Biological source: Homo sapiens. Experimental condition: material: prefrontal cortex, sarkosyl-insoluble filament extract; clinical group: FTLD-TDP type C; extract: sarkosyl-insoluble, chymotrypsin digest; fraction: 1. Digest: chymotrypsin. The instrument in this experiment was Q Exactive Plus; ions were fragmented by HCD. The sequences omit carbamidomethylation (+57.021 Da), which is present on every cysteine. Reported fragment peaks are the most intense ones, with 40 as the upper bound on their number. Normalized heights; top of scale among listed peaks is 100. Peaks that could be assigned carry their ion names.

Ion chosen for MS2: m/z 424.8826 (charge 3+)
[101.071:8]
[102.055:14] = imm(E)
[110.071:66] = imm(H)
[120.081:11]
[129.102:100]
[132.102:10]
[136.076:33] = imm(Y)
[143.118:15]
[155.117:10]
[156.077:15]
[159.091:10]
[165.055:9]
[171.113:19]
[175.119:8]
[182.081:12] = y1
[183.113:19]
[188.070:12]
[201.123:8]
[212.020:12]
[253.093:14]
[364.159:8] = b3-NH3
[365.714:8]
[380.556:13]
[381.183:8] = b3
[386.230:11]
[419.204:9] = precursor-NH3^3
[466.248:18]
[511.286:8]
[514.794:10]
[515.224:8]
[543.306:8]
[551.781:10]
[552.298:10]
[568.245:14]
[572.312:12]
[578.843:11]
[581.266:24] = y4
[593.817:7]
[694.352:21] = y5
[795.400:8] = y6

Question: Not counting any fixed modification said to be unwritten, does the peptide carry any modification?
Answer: No, nothing to report.

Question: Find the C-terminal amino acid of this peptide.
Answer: Tyrosine, written Y.

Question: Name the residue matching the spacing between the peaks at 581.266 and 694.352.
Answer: The peaks are 113.086 apart, matching leucine or isoleucine (L/I) with residue mass 113.084.

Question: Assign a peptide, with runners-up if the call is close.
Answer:
1. KDHPTLNERY: 0.99

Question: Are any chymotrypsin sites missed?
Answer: 1 found, after L6.

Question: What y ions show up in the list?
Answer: y1, y4, y5 and y6.

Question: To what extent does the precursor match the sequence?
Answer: Theory gives m/z 424.8826; the error is then +0.1 ppm.